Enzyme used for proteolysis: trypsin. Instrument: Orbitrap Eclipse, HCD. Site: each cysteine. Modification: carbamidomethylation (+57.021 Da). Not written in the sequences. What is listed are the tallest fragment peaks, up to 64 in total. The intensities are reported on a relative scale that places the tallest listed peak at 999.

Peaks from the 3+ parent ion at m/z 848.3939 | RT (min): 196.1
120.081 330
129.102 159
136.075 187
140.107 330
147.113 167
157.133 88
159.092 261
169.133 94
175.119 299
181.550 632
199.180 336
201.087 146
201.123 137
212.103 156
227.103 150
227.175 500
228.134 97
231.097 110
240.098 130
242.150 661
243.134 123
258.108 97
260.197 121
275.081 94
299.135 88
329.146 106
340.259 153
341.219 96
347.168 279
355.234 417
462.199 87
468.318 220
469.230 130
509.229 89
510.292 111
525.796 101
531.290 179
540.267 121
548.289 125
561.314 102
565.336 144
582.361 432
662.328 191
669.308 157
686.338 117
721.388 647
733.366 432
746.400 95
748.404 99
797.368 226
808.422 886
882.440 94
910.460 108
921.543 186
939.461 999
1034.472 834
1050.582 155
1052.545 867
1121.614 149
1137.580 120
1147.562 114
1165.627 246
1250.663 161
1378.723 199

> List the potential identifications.
LLLAGYDDFNCNIWDAMK[Propionyl]GDR
P(correct): 90%

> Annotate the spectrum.
- 120.081: imm F
- 136.075: imm Y
- 159.092: imm W
- 175.119: y1
- 199.180: a2
- 227.175: b2
- 242.150: LAG internal
- 340.259: b3
- 347.168: y3
- 355.234: LLAG internal
- 468.318: b5
- 509.229: y8-NH3^2
- 531.290: y4
- 662.328: y5
- 733.366: y6
- 1034.472: y8
- 1147.562: y9

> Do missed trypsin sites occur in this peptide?
Zero.